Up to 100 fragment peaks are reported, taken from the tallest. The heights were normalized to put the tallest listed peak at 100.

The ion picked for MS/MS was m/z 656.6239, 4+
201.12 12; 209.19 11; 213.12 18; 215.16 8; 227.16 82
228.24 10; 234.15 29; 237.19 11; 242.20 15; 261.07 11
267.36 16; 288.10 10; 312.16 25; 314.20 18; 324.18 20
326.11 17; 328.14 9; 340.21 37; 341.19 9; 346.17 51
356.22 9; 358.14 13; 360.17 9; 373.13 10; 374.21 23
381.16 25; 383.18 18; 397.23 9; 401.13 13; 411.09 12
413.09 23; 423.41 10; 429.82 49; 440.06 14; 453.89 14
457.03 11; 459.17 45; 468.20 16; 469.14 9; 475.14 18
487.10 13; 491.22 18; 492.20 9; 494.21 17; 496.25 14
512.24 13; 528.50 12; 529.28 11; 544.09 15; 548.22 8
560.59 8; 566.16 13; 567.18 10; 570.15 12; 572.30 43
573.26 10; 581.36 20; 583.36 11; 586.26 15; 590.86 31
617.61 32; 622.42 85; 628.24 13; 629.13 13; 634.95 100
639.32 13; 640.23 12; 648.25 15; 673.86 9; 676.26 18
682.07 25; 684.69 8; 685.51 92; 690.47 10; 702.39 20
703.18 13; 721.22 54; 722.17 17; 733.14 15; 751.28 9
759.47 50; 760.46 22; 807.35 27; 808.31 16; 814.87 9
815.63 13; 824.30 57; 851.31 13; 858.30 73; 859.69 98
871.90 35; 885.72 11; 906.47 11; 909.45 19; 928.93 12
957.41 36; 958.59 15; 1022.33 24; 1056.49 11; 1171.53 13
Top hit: LKPEIPEVAENGILIRDEILFSK
Probability: 99%
Modified residues: none; Molecular formula: C120H199N29O36; Bonds covered: 15 of 22; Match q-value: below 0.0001; Species: Bacillus subtilis; Precursor neutral mass: 2622.466 Da; Stretches of unproven order: L1-K2, P3-E4, L14-R16, D17-I19, S22-K23
Marked peaks: 234.15 -> y2; 242.20 -> b2; 340.21 -> b6++; 381.16 -> y3; 453.89 -> b8++; 468.20 -> b4; 494.21 -> y4; 581.36 -> b5; 617.61 -> y10++; 639.32 -> b12++; 673.86 -> y11++; 702.39 -> y12++; 759.47 -> y13++; 807.35 -> b7; 808.31 -> b7 13C; 824.30 -> y14++; 851.31 -> y7; 859.69 -> y15++; 906.47 -> b8; 1022.33 -> y18++

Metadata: Biological source: Bacillus subtilis subsp. subtilis NCIB 3610 = ATCC 6051 = DSM 10. Digestion was done with trypsin. Fragmentation used: HCD. MS2 resolution: low (0.5 m/z tolerance).